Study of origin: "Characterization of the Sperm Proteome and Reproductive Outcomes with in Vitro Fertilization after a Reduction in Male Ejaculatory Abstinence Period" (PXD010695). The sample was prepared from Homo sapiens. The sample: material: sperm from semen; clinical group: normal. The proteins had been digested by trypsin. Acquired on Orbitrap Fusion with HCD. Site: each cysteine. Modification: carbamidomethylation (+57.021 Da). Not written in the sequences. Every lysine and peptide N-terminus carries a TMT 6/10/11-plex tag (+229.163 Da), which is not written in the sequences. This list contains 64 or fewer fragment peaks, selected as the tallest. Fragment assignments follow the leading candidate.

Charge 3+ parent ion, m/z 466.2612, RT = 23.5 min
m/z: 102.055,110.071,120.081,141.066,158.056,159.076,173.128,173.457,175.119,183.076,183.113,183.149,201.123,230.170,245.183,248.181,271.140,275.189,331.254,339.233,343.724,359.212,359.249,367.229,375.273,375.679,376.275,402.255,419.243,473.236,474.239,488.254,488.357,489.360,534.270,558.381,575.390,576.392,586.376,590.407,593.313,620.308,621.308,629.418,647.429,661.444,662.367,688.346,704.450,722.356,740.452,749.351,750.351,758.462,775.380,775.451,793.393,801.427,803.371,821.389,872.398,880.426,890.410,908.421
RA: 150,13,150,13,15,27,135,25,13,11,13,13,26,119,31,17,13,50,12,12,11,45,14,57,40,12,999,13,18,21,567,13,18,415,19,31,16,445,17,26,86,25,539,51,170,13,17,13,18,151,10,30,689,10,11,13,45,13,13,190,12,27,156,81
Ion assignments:
| m/z | ion |
|---|---|
| 102.06 | immonium E |
| 120.08 | immonium F |
| 141.07 | int. AS-H2O |
| 159.08 | int. AS |
| 173.13 | int. SL-CO |
| 183.11 | int. SL-H2O |
| 201.12 | int. SL |
| 230.17 | intact tag |
| 245.18 | y2++ |
| 359.21 | b1 |
| 359.25 | y1-NH3 |
| 376.28 | y1 |
| 474.24 | b2 |
| 489.36 | y2 |
| 558.38 | y3-H2O |
| 576.39 | y3 |
| 593.31 | a3 |
| 621.31 | b3 |
| 629.42 | y4-H2O |
| 647.43 | y4 |
| 722.36 | a4 |
| 750.35 | b4 |
| 758.46 | y5-H2O |
| 793.39 | a5 |
| 803.37 | b5-H2O |
| 821.39 | b5 |
| 880.43 | a6 |
| 890.41 | b6-H2O |
| 908.42 | b6 |
Best hit: EDFEASLK
How sure: 0.99
Mods: only the fixed ones | Precursor mass error: -2.4 ppm | Bond coverage: 7 of 7 | Measured neutral mass: 1395.762 Da | Residues the ladder does not order: none